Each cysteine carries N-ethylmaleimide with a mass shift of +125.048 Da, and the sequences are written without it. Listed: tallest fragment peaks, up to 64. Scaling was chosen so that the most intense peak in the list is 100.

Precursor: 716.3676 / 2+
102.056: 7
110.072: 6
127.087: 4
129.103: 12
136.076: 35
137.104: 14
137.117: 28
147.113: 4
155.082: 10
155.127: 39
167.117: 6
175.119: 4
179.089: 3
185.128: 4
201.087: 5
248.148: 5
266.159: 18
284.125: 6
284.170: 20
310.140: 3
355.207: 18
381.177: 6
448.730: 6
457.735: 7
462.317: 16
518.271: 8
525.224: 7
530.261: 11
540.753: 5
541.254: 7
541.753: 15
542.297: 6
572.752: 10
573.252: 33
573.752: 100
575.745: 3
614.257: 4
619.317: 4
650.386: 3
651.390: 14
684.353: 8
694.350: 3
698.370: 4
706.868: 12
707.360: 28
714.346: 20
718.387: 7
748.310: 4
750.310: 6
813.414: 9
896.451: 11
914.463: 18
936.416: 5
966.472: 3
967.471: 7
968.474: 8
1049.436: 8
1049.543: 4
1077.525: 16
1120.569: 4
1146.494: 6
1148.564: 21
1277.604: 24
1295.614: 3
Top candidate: R[Label:13C(6)15N(4)]FVEGDVTYAEK[Label:13C(6)15N(2)] 99%
Modified residues: a heavy SILAC label on R1 and a heavy SILAC label on K12; Chemical formula: C51[13C]12H96N10[15N]6O21; Share of listed intensity explained: 49%; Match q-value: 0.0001; Protein match: T-complex protein 1 subunit theta (CCT8, Q7K3J0); Position in protein: 225-236; Protein's organism: Drosophila melanogaster; Measured neutral mass: 1430.721 Da; Order not fixed by the main ion series: R1-E4, G5-D6
Fragment assignments:
102.056: 7 = imm(E)
110.072: 6 = ?
127.087: 4 = ?
129.103: 12 = ?
136.076: 35 = imm(Y)
137.104: 14 = ?
137.117: 28 = y1-H2O
147.113: 4 = ?
155.082: 10 = ?
155.127: 39 = y1
167.117: 6 = ?
175.119: 4 = ?
179.089: 3 = ?
185.128: 4 = ?
201.087: 5 = internal AE
248.148: 5 = ?
266.159: 18 = y2-H2O
284.125: 6 = ?
284.170: 20 = y2
310.140: 3 = ?
355.207: 18 = y3
381.177: 6 = ?
448.730: 6 = b8-H2O 2+
457.735: 7 = b8 2+
462.317: 16 = ?
518.271: 8 = y4
525.224: 7 = ?
530.261: 11 = b9-H2O 2+
540.753: 5 = ?
541.254: 7 = ?
541.753: 15 = ?
542.297: 6 = b4
572.752: 10 = ?
573.252: 33 = ?
573.752: 100 = ?
575.745: 3 = ?
614.257: 4 = ?
619.317: 4 = y5
650.386: 3 = ?
651.390: 14 = ?
684.353: 8 = ?
694.350: 3 = ?
698.370: 4 = ?
706.868: 12 = ?
707.360: 28 = prec-H2O 2+
714.346: 20 = b6
718.387: 7 = y6
748.310: 4 = ?
750.310: 6 = ?
813.414: 9 = b7
896.451: 11 = b8-H2O
914.463: 18 = b8
936.416: 5 = ?
966.472: 3 = ?
967.471: 7 = ?
968.474: 8 = ?
1049.436: 8 = ?
1049.543: 4 = ?
1077.525: 16 = b9
1120.569: 4 = a10
1146.494: 6 = ?
1148.564: 21 = b10
1277.604: 24 = b11
1295.614: 3 = ?

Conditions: The sample was taken from Drosophila melanogaster. The sample: strain: S2R+; material: cells; silac mix: Hakai knockdown (heavy) vs lacZ control knockdown (light), forward. Protease for the digest: trypsin. The spectra come from Q Exactive Plus, and fragmentation was by HCD.